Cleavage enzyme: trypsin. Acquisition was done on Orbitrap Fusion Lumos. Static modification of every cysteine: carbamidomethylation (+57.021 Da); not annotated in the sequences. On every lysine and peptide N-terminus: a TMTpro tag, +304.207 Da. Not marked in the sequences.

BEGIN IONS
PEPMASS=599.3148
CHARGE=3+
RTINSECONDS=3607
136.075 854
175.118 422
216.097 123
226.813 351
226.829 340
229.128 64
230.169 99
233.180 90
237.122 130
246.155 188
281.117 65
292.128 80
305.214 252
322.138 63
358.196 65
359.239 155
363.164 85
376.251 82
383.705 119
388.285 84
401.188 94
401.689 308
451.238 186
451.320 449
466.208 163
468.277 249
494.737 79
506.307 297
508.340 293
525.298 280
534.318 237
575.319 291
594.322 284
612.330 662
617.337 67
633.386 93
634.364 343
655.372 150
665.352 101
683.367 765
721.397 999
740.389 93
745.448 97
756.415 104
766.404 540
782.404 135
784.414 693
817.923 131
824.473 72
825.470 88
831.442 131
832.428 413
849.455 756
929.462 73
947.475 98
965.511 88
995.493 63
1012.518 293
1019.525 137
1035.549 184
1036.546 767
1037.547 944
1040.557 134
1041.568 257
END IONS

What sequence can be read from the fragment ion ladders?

The precursor sits at m/z 599.3148 with charge 3+, so the neutral mass is 1794.923 Da.

y ladder, read from the C-terminal end, beginning with water plus a proton (19.018):
y1 175.118: +156.100 = R
y2 246.155: +71.037 = A
y3 359.239: +113.084 = L/I
y4 506.307: +147.068 = F
y5 634.364: +128.057 = Q
y6 721.397: +87.033 = S
y7 849.455: +128.058 = Q
y8 1012.518: +163.063 = Y
Difference between MH+ and the last y ion: 783.41 = a gap, left open

Reading the b ions from the N-terminus, with a proton (1.007) as the start:
b1 468.277: +467.270 = Y with the terminal +304.21
b2 525.298: +57.021 = G
b3 612.330: +87.032 = S
b4 683.367: +71.037 = A
b5 784.414: +101.047 = T
b6 947.475: +163.061 = Y

The spectrum matches YGSATYQSQFLAR, whose calculated mass is 1794.923 Da. The steps do not tell L from I, so the letters chosen there are not shown by the ladders.

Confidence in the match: 0.99
Peak labels: y(1) 175.118; y(2) 246.155; y(3) 359.239; y(4) 506.307; y(5) 634.364; y(6) 721.397; y(7) 849.455; y(8) 1012.518; b(1) 468.277; b(2) 525.298; b(3) 612.330; b(4) 683.367; b(5) 784.414; b(6) 947.475; y(2)-NH3 229.128; y(5)-NH3 617.337; y(7)-H2O 831.442; y(7)-NH3 832.428; y(8)-NH3 995.493; b(3)-H2O 594.322; b(4)-H2O 665.352; b(5)-H2O 766.404; b(6)-H2O 929.462; a(4) 655.372; a(5) 756.415; int. QS 216.097; int. YQ 292.128; int. SQF 363.164; immonium Y 136.075; whole tag 305.214